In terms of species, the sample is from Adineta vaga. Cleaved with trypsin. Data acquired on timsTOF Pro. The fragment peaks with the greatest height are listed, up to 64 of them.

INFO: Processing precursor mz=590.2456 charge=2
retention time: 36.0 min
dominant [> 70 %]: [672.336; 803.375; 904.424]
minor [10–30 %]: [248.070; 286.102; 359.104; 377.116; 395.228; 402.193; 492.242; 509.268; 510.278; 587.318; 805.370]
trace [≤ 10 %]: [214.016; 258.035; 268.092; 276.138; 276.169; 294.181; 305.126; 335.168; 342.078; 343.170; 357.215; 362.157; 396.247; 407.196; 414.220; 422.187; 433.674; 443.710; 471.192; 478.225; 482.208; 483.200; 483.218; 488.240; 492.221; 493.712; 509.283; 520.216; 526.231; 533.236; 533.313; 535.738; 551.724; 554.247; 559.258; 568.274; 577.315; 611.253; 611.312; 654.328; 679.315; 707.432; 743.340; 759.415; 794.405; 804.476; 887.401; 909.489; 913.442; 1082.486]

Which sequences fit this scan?
DC[+57.0215]TMYNTFK (almost certain, 99%)

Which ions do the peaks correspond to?
248.070 [a2], 276.169 [y2-H2O], 294.181 [y2], 359.104 [b3-H2O], 377.116 [b3], 395.228 [y3], 402.193 [y6++], 443.710 [y7-H2O++], 492.242 [y4-NH3], 509.268 [y4], 526.231 [int. YNTF], 654.328 [y5-H2O], 672.336 [y5], 803.375 [y6], 887.401 [y7-NH3], 904.424 [y7]

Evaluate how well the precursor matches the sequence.
The error is +2.6 ppm, given a calculated m/z of 590.2441.

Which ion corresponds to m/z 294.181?
mz=294.181; ion=y2; description=the last 2 residues (FK), charge 1+

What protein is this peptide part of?
Glycoside hydrolase family 28 protein (EDS130_LOCUS1657, A0A814GNZ6, Adineta ricciae), residues 303 to 311 (shared; other genes: 4).

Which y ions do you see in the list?
y2, y3, y4, y5, y6 and y7.